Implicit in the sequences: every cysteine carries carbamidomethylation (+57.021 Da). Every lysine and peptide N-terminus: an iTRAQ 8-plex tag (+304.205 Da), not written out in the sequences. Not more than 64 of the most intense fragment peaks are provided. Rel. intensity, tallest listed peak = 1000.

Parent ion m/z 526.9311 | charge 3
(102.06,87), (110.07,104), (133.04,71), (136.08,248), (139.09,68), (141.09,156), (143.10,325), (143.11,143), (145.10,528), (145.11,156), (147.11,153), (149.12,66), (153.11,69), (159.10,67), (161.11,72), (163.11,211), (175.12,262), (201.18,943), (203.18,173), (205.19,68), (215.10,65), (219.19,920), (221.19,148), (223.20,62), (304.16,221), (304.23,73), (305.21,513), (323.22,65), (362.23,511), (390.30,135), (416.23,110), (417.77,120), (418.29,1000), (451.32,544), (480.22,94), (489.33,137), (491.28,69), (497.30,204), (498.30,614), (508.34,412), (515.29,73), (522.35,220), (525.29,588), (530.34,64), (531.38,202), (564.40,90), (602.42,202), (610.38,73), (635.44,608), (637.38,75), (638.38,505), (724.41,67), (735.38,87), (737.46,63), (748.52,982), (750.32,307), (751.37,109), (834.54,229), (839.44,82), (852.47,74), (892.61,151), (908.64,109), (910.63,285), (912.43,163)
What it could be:
* ICTTGYVTGM(ox)R (85%)
Molecular formula: C59[13C]7H111N18[15N]O21S2
Theoretical neutral mass: 1577.7849 Da
Protein: Uncharacterized protein (C7M84_007383, A0A3R7QPS5)
Protein's organism: Penaeus vannamei
Precursor neutral mass: 1577.771 Da
Stretches of unproven order: C2-V7, T8-M10
Assigned peaks:
* 133.04 = immonium C(cam)
* 136.08 = immonium Y
* 175.12 = y1
* 390.30 = a1
* 416.23 = y4-CH4SO
* 418.29 = b1
* 480.22 = y4
* 515.29 = y5-CH4SO
* 735.38 = y7-CH4SO

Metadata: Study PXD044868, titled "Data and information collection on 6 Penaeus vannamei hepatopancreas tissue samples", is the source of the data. Source species: Penaeus vannamei. Protease: trypsin. Measured on Q Exactive HF.